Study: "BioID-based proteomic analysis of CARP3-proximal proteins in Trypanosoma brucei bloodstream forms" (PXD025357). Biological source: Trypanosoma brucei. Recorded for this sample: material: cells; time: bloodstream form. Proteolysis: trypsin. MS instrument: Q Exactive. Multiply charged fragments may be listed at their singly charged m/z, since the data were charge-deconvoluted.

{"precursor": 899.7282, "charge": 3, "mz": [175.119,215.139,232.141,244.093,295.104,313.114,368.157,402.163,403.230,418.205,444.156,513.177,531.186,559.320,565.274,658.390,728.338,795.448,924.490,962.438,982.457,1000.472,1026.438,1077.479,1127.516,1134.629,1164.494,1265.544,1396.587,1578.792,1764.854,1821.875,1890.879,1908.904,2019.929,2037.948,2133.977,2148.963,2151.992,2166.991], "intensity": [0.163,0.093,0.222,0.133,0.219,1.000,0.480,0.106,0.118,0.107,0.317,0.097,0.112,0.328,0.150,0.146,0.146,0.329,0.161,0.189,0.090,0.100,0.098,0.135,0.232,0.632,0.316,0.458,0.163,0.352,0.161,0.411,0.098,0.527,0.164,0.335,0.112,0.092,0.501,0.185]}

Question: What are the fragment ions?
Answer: y1 (175.12); internal-GGE (244.09); b3-H2O (295.10); b3 (313.11); y3 (403.23); b4 (444.16); b5-H2O (513.18); b5 (531.19); y5 (559.32); y6 (658.39); y7 (795.45); y8 (924.49); y22(2+) (1127.52); y10 (1134.63); y15 (1578.79); y17 (1764.85); y18 (1821.88); y19-H2O (1890.88); y19 (1908.90); y20-H2O (2019.93); y20 (2037.95); y21-H2O (2148.96); y21 (2166.99)

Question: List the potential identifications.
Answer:
1. (pyro)-QSNMSEESGGEGGDTNPLEHVGVVER	almost certain, 99%